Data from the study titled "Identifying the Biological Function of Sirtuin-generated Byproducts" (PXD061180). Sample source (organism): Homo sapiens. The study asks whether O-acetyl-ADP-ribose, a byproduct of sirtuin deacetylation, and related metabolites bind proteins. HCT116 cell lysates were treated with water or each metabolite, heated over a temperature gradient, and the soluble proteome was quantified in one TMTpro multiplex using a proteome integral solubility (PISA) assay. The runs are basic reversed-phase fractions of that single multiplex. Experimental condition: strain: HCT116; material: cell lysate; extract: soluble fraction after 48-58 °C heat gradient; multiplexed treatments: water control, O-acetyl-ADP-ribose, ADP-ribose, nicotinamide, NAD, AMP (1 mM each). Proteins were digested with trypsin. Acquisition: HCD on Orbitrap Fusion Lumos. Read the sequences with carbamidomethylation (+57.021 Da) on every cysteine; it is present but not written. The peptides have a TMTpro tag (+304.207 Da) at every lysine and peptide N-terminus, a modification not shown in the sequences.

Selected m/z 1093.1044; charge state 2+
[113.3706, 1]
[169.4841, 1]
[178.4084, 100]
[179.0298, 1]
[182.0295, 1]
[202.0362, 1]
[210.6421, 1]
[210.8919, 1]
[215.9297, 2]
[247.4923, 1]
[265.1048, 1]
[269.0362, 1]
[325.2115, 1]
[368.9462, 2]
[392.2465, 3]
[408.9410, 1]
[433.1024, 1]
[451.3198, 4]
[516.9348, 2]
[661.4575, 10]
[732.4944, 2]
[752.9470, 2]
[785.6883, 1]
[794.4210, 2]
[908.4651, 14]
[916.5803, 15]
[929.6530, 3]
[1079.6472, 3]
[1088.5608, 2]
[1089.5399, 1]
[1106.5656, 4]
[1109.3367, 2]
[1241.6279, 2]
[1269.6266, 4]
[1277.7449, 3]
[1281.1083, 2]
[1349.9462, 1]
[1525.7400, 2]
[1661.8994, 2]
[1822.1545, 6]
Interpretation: SVSSENPTYPSAPLK
Est. probability: 0.99
Mods: only the fixed ones
Molecular formula: C85[13C]14H159N19[15N]4O31
Precursor mass error: +0.9 ppm
Bonds covered: 8 of 14
Protein: SH3 domain-containing protein 19 (SH3D19, Q5HYK7)
Location: 148-162
Organism: Homo sapiens
Order taken from the database: V2-E5, P7-T8, P10-S11, P13-L14
Explained peaks:
y1: 451.3198
y3: 661.4575
y4: 732.4944
y6: 916.5803
y7: 1079.6472
y9: 1277.7449
b1: 392.2465
b5: 794.4210
b6: 908.4651
b8: 1106.5656
b9: 1269.6266
b8-H2O: 1088.5608
b8-NH3: 1089.5399
a9: 1241.6279